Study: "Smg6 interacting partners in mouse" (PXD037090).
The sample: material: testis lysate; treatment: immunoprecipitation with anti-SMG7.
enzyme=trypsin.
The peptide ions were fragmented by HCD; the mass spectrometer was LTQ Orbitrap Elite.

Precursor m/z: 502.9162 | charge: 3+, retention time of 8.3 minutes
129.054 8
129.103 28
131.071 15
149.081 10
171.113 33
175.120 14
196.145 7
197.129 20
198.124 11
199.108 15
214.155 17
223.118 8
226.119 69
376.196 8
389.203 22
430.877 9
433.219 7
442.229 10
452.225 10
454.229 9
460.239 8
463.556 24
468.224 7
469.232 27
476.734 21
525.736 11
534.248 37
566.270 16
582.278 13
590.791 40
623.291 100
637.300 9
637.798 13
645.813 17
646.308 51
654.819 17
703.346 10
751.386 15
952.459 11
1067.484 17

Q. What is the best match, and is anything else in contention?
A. TPQIDSNKGNNYR (99%)

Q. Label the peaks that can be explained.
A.
ion	m/z
a2	171.113
y1	175.120
PQ-CO internal	198.124
b2	199.108
PQ internal	226.119
y6++	376.196
y7++	433.219
y3	452.225
PQID internal	454.229
y8-NH3++	468.224
y12+++	469.232
y8++	476.734
y9-NH3++	525.736
y9++	534.248
y4	566.270
y10-NH3++	582.278
y10++	590.791
y5	623.291
y11-H2O++	645.813
y11-NH3++	646.308
y11++	654.819
y12++	703.346
y6	751.386
y8	952.459
y9	1067.484